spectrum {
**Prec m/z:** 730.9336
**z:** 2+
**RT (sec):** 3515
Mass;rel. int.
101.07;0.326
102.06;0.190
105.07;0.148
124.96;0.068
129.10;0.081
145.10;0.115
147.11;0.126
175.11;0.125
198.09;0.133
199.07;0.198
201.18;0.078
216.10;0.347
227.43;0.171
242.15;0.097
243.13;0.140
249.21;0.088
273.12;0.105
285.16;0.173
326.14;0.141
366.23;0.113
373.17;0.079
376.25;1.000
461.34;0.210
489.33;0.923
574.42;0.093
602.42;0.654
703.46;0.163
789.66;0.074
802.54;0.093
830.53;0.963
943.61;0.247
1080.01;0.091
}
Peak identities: 175.11 = y_2 +GV, 376.25 = b_1 +[+304.2054]-A, 489.33 = b_2 +I, 602.42 = b_3 +L, 830.53 = b_5 +EV, 943.61 = b_6 +L, 285.16 = y_3-18, 373.17 = y_4-17, 461.34 = a_2, 574.42 = a_3, 198.09 = int(QS-18), 216.10 = int(QS), 242.15 = int(LQ), 243.13 = int(LE), 273.12 = int(SQG), 101.07 = imm. Q, 102.06 = imm. E
Sequence: [+304.2054]-AILEVLQSQGV (prob. 99%)
Formula: C58[13C]7H113N16[15N]O20 | Precursor error: -1.8 ppm | Explained intensity: 77% | Bonds covered: 6 of 10 | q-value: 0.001 | Measured neutral mass: 1459.853 Da | Order not shown by the fragments: E4-V5, Q7-Q9, G10-V11

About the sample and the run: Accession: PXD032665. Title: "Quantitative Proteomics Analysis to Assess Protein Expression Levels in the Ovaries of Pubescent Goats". Organism(s): Capra hircus. Recorded for this sample: strain: Anhui white goat; material: ovary; itraq mix: prepubertal and pubertal ovaries. The sample was digested using trypsin. Measurements were performed with Q Exactive HF as the instrument.